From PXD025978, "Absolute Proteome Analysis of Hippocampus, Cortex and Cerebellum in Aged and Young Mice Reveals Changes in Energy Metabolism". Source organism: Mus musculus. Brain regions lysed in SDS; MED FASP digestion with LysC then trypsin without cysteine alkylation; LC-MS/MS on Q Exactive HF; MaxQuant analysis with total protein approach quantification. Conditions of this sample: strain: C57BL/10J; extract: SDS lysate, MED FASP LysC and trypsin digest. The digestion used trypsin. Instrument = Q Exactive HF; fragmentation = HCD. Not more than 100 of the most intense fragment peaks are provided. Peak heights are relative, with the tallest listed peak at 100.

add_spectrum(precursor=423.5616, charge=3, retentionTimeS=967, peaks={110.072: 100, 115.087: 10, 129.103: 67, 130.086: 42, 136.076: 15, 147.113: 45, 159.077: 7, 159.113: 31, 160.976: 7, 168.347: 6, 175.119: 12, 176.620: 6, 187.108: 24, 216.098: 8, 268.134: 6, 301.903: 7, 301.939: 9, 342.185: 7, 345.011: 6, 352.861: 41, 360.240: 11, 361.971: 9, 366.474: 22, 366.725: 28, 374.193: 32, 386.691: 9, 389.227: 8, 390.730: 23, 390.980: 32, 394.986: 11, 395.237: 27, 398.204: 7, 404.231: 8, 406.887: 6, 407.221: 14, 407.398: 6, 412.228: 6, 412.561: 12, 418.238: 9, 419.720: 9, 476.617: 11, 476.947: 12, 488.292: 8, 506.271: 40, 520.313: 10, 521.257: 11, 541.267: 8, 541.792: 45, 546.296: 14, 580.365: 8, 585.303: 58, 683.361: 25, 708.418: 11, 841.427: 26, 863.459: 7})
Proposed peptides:
#1 VSAGLSAHADGRK, secure
Molecular formula: C52H89N19O18
Precursor error: -0.3 ppm
Share of listed intensity explained: 53%
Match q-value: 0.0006
From protein: Ectopic P granules protein 5 homolog (Epg5, Q80TA9)
Location: 2186-2198
Marked peaks:
ion	m/z
imm. H	110.07
y1-H2O	129.10
y1-NH3	130.09
y1	147.11
int(SA)	159.08
a2	159.11
b2	187.11
int(SAG)	216.10
y6^2	342.19
y3	360.24
y10^2	506.27
y11^2	541.79
y5	546.30
y12^2	585.30
y6	683.36
y8	841.43